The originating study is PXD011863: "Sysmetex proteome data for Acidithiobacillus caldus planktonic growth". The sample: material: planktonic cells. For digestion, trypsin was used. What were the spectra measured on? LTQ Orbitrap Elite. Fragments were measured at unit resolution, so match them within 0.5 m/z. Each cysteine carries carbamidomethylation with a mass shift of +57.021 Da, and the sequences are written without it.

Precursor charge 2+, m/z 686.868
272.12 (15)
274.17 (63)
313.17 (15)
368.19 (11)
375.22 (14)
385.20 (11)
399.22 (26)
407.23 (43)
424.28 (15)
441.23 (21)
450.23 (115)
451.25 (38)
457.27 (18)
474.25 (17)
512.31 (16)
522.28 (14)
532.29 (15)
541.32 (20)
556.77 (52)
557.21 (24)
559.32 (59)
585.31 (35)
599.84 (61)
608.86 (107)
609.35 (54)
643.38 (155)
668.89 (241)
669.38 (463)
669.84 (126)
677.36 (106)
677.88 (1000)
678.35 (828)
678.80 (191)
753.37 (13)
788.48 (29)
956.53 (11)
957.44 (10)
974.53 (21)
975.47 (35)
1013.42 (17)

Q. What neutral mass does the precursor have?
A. 1371.721 Da = 2 × (m/z − 1.00728).

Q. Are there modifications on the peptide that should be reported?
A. No reportable modification.

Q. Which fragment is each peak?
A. 788.48: y6; 974.53: y8 +GE; 608.86: y10(2+) +IE; 585.31: b5; 450.23: y7-H2O(2+); 557.21: a5; 677.88: p-H2O(2+)

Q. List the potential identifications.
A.
1. RIEGEDRTQIR (0.98)

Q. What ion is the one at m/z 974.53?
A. m/z 974.53 is y8: the last 8 residues (GEDRTQIR), charge 1+.